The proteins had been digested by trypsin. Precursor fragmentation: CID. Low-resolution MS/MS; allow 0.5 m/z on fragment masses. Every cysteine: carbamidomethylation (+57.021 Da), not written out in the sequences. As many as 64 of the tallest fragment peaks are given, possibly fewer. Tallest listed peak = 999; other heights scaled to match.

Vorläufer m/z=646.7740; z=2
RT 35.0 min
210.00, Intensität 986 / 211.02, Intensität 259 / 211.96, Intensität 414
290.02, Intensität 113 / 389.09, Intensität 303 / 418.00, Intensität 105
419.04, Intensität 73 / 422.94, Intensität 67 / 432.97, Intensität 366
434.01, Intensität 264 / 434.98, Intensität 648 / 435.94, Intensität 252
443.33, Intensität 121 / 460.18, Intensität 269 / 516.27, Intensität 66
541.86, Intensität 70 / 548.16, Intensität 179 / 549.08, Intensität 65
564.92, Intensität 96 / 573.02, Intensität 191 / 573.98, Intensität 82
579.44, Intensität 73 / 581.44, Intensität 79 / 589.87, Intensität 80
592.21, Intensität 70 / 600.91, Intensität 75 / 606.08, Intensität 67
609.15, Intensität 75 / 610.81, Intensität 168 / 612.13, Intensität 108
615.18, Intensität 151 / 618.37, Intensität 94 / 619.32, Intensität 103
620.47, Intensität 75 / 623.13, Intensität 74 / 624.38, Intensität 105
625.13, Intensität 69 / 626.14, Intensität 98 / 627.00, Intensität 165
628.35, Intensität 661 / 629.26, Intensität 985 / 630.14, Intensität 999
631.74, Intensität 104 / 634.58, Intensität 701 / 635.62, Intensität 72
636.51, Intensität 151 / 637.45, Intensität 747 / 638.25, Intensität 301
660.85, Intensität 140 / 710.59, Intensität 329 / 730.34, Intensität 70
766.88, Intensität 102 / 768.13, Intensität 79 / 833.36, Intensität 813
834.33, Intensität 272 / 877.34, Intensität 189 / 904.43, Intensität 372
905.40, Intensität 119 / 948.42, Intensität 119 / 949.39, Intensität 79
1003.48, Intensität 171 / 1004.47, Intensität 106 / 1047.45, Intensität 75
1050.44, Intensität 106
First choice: CEVAPGCGEWK
Confidence in the match: very likely
Also possible: nothing close
PTMs: only the fixed ones; Error: +0.7 ppm; Intensity explained: 23%; Bonds covered: 3 of 10; Observed mass: 1291.533 Da; Stretches of unproven order: C1-E2, P5-K11
Marked peaks: y7+ (833.36) | y8+ (904.43) | y9+ (1003.48) | b2+ (290.02) | b3+ (389.09) | b4+ (460.18) | precursor-H2O++ (637.45) | y7+ isotope (834.33) | y8+ isotope (905.40) | y9+ isotope (1004.47)